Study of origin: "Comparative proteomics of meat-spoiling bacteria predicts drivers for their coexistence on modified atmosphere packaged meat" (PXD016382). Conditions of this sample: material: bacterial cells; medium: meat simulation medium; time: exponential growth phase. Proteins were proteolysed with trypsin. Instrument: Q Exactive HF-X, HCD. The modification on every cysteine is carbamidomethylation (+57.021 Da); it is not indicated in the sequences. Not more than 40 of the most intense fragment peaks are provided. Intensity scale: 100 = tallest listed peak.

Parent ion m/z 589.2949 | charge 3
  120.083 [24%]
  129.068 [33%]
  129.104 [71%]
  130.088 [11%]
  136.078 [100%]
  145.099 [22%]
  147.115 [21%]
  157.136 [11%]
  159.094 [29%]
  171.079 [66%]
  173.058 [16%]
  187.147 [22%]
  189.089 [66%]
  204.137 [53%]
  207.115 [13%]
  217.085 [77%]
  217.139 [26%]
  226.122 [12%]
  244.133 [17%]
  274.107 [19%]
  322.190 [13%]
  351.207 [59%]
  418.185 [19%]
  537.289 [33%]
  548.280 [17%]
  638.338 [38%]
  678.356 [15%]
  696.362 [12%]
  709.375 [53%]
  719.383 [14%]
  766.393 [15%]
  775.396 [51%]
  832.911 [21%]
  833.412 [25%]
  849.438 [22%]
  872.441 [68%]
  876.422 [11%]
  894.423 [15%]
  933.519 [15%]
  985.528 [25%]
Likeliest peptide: TDGTYDKIYATWFGK - 99%
Mods: none | Theoretical neutral mass: 1764.8359 Da | Precursor error: +15.3 ppm | Bonds covered: 12 of 14 | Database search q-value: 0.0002 | Organism: Carnobacterium maltaromaticum | Residues the ladder does not order: Y5-K7
Peak assignments:
- 147.115: y1
- 204.137: y2
- 351.207: y3
- 537.289: y4
- 638.338: y5
- 709.375: y6
- 872.441: y7
- 985.528: y8
- 696.362: y11²⁺
- 775.396: y13²⁺
- 832.911: y14²⁺
- 217.085: b2
- 274.107: b3
- 894.423: b8
- 129.104: y1-H2O
- 130.088: y1-NH3
- 766.393: y13-H2O²⁺
- 876.422: b8-H2O
- 189.089: a2
- 173.058: int(DG)
- 244.133: int(DK)
- 120.083: immonium F
- 136.078: immonium Y
- 159.094: immonium W
- 833.412: y14²⁺+i